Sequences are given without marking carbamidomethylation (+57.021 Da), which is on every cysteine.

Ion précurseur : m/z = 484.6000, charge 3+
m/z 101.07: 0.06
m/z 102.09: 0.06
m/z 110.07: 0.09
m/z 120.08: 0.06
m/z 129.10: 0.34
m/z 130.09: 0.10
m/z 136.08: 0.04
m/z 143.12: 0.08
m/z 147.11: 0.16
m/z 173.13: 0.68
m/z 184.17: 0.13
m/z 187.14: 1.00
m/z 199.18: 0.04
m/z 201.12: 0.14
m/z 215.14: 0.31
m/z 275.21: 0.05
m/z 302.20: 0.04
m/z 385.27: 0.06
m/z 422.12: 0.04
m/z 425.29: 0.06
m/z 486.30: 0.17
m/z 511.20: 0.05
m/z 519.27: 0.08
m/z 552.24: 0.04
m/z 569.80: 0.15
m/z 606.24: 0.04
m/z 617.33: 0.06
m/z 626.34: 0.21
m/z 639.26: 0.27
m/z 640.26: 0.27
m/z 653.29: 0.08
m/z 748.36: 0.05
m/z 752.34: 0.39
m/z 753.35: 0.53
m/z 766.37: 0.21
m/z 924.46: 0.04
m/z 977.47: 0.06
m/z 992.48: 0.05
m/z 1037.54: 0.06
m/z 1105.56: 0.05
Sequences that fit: unassigned
Measured neutral mass: 1450.778 Da

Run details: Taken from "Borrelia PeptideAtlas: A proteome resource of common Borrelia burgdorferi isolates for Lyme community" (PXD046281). organism=Borreliella burgdorferi. Sample conditions: run type: fraction series; strain: B31-5A4; extract: total proteome, high pH reversed-phase fractionation; fraction: fraction 1.